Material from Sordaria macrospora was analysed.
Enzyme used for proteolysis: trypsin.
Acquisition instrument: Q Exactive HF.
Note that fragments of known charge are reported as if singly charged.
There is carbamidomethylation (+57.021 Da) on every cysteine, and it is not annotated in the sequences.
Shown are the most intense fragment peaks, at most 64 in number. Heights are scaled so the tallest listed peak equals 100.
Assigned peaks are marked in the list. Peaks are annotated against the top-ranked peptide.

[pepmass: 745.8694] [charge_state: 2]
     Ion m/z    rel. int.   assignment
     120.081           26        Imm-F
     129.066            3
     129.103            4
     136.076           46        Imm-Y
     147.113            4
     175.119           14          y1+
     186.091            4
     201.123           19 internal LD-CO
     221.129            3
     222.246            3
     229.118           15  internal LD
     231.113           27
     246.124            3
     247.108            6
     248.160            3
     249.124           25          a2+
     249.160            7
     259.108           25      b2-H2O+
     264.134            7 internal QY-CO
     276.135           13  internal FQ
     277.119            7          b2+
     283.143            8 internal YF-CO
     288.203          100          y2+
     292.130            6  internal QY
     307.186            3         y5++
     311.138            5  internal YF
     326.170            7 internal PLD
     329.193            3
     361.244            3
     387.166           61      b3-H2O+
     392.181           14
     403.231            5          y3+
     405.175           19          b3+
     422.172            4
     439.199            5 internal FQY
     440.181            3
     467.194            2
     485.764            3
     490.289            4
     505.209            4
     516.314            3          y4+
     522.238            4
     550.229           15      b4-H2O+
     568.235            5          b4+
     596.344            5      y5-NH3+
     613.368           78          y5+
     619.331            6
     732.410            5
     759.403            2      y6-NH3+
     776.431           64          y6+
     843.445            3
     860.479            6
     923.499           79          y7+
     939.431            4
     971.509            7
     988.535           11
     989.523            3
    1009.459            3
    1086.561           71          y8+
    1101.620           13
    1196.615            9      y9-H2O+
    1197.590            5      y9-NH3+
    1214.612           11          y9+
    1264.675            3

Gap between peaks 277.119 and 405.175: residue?
The gap is 128.056, which matches glutamine (Q), residue mass 128.059.

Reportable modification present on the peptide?
No reportable modification.

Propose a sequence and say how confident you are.
EFQYFYPLDIR
Conf.: 99%
Close rivals: n/a

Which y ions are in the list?
y1, y2, y3, y4, y5, y6, y7, y8 and y9.